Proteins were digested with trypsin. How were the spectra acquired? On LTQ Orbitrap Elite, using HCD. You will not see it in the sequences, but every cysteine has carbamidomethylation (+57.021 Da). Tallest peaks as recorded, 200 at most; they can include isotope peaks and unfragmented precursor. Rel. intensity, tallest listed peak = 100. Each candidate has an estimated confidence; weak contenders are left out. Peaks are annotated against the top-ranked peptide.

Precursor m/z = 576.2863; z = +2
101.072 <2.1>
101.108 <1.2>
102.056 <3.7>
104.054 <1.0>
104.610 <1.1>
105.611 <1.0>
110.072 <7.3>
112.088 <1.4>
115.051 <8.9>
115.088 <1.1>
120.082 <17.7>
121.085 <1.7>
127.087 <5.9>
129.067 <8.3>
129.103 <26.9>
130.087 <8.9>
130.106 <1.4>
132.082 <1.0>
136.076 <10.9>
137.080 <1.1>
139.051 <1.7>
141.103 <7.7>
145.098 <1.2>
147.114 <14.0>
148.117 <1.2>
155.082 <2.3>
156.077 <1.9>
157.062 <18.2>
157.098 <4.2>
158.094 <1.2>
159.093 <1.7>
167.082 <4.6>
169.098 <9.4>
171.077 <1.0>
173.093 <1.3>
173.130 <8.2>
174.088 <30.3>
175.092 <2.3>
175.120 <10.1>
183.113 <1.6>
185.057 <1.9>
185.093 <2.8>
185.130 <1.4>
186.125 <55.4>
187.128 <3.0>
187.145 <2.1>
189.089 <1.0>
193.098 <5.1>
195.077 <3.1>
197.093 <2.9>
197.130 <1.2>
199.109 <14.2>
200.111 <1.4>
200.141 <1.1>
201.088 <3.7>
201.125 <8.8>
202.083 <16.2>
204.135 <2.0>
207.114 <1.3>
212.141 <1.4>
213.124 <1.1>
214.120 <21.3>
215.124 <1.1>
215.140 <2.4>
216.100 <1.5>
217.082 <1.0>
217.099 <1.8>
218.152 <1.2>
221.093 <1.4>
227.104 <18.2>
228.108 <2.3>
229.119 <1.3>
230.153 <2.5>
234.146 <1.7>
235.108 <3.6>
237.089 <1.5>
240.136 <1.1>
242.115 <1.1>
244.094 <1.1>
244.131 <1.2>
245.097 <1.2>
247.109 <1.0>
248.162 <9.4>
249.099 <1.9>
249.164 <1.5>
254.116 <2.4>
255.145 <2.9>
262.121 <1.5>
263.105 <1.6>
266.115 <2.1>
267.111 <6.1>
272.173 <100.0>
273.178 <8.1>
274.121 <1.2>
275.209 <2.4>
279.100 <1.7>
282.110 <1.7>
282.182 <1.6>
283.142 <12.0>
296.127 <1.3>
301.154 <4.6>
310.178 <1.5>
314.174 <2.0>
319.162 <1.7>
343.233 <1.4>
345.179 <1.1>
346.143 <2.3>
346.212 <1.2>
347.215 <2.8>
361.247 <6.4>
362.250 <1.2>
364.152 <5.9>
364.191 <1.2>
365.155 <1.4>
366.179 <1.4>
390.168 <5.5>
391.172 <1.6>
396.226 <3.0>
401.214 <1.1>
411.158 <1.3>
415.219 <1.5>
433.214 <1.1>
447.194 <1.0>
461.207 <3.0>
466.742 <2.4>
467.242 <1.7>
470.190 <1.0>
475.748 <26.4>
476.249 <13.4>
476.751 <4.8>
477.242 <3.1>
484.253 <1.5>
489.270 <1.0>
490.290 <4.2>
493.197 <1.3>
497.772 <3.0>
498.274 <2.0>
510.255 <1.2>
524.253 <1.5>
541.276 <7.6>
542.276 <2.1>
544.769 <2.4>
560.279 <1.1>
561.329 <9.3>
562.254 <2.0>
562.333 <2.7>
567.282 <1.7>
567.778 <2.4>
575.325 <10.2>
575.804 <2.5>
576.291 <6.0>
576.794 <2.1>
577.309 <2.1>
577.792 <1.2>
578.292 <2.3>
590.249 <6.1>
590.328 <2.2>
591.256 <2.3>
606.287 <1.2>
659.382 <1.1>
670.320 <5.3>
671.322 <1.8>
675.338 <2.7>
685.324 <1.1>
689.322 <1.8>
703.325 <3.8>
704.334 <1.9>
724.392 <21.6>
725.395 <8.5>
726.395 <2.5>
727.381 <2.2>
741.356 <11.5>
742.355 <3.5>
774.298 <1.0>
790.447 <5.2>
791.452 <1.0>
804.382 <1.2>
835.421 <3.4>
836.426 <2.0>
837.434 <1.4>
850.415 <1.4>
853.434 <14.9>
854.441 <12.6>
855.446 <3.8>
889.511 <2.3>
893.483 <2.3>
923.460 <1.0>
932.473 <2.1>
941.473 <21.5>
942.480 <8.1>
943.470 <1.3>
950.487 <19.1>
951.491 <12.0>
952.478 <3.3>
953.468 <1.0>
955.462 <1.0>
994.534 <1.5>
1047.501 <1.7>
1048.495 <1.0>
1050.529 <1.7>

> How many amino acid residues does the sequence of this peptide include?
Its length is 10 residues.

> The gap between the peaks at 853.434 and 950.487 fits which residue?
Peak-to-peak difference 97.053; matches proline (P), residue mass 97.053.

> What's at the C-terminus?
Lysine, written K.

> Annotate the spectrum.
101.11  immonium K
102.06  immonium E
129.10  y1-H2O
130.09  y1-NH3
130.11  y1-H2O isotope
136.08  immonium Y
137.08  immonium Y isotope
147.11  y1
148.12  y1 isotope
174.09  a2
175.09  a2 isotope
185.06  b2-NH3
202.08  b2
230.15  y2-H2O
248.16  y2
249.16  y2 isotope
282.11  b3-NH3
314.17  internal AEL
343.23  y3-H2O
346.14  internal EYA-H2O
361.25  y3
362.25  y3 isotope
364.15  internal EYA
365.16  internal EYA isotope
390.17  internal PEY
391.17  internal PEY isotope
411.16  b4-NH3
415.22  internal AELT
461.21  internal PEYA
466.74  y8-H2O++
467.24  y8-H2O++ isotope
475.75  y8++
476.25  y8++ isotope
476.75  y8++ 2nd isotope
490.29  y4
493.20  internal EYAE
510.26  y9-H2O++
561.33  y5
562.33  y5 isotope
567.28  precursor-H2O++
567.78  precursor-NH3++
590.25  internal PEYAE
591.26  internal PEYAE isotope
724.39  y6
725.40  y6 isotope
726.40  y6 2nd isotope
774.30  b7-NH3
835.42  y7-H2O
836.43  y7-H2O isotope
837.43  y7-H2O 2nd isotope
853.43  y7
854.44  y7 isotope
855.45  y7 2nd isotope
932.47  y8-H2O
950.49  y8
951.49  y8 isotope

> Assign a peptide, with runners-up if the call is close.
NSPEYAELTK (0.99)

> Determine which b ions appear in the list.
b2.

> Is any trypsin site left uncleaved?
No.

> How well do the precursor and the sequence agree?
+6.4 ppm, based on a calculated m/z of 576.2826.

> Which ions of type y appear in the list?
y1, y2, y3, y4, y5, y6, y7 and y8.